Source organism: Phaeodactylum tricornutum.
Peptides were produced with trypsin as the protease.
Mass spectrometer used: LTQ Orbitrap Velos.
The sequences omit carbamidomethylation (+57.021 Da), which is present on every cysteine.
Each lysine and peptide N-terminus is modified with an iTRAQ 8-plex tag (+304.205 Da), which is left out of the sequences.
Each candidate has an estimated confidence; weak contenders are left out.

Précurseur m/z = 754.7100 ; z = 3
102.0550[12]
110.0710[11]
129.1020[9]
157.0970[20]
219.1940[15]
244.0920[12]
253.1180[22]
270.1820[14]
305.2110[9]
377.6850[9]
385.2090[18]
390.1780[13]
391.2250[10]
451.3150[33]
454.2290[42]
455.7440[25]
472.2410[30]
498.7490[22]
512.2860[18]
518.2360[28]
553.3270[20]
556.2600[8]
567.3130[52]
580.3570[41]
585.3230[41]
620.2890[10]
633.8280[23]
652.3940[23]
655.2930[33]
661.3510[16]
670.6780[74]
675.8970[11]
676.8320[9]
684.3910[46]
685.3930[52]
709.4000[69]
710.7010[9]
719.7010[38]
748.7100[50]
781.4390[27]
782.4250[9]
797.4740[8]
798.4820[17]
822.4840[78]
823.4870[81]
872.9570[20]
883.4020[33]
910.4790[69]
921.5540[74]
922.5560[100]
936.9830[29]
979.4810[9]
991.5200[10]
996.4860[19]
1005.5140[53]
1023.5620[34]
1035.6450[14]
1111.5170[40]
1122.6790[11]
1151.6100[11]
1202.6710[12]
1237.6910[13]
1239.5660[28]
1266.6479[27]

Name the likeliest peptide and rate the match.
TFVEELQDLEVHGAHFS (0.99)

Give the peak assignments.
102.0550 -> Imm-E; 110.0710 -> Imm-H; 253.1180 -> y2; 305.2110 -> tag ion; 377.6850 -> y7^2+; 390.1780 -> y3; 498.7490 -> y9^2+; 518.2360 -> y5; 553.3270 -> b2; 556.2600 -> y10^2+; 620.2890 -> y11^2+; 652.3940 -> b3; 655.2930 -> y6; 676.8320 -> y12^2+; 748.7100 -> prec-H2O^3+; 781.4390 -> b4; 872.9570 -> b12^2+; 883.4020 -> y8; 910.4790 -> b5; 936.9830 -> b14^2+; 996.4860 -> y9; 1005.5140 -> b15^2+; 1023.5620 -> b6; 1111.5170 -> y10; 1151.6100 -> b7; 1239.5660 -> y11; 1266.6479 -> b8

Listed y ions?
y2, y3, y5, y6, y7, y8, y9, y10, y11 and y12.

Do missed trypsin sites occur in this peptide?
Zero missed sites.